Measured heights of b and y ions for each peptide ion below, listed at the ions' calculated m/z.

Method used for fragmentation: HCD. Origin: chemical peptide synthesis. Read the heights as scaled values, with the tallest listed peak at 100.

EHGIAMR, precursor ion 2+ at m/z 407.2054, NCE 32
175.119(16%) y1+
267.109(21%) b2+
306.159(4%) y2+
324.130(5%) b3+
342.684(34%) y6++
377.197(22%) y3+
437.214(1%) b4+
490.281(11%) y4+
508.251(1%) b5+
547.302(100%) y5+
684.361(2%) y6+

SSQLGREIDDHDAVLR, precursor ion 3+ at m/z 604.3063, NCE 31
175.071(13%) b2+
175.119(25%) y1+
288.203(7%) y2+
303.130(11%) b3+
315.172(1%) b6++
355.701(54%) y6++
379.693(2%) b7++
387.271(12%) y3+
413.214(68%) y7++
416.214(4%) b4+
458.309(64%) y4+
470.728(8%) y8++
493.749(1%) b9++
527.270(11%) y9++
551.262(2%) b10++
573.336(100%) y5+
591.791(3%) y10++
619.792(15%) b11++
629.337(4%) b6+
669.842(4%) y11++
677.305(34%) b12++
698.352(67%) y12++
710.394(25%) y6+
712.824(17%) b13++
754.894(69%) y13++
758.379(15%) b7+
762.358(7%) b14++
818.924(35%) y14++
825.421(14%) y7+
862.440(10%) y15++
871.463(5%) b8+
940.448(14%) y8+
986.490(47%) b9+
1053.532(2%) y9+
1101.517(39%) b10+
1182.575(2%) y10+

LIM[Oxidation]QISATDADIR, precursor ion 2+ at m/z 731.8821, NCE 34
175.119(18%) y1+
227.175(19%) b2+
288.203(100%) y2+
374.211(19%) b3+
403.230(4%) y3+
474.267(22%) y4+
502.269(12%) b4+
589.294(5%) y5+
690.342(16%) y6+
761.379(16%) y7+
848.411(90%) y8+
961.495(38%) y9+
1089.553(23%) y10+
1236.589(2%) y11+

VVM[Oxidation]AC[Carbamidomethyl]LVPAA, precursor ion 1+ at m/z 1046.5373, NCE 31
161.092(1%) y2+
199.144(14%) b2+
258.145(25%) y3+
346.180(91%) b3+
357.213(7%) y4+
417.217(59%) b4+
577.247(69%) b5+
690.331(100%) b6+
789.400(11%) b7+

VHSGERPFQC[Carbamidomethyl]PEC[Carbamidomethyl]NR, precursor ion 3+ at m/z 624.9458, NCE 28
175.119(1%) y1+
225.100(2%) y3++
237.135(34%) b2+
324.167(3%) b3+
338.148(1%) y5++
449.193(1%) y3+
578.235(1%) y4+
599.775(2%) b10++
604.253(1%) y9++
666.332(1%) b6+
675.288(5%) y5+
682.303(1%) y10++
746.825(1%) y11++
775.335(14%) y12++
818.851(100%) y13++
835.319(2%) y6+
887.381(3%) y14++
963.377(1%) y7+
1207.498(1%) y9+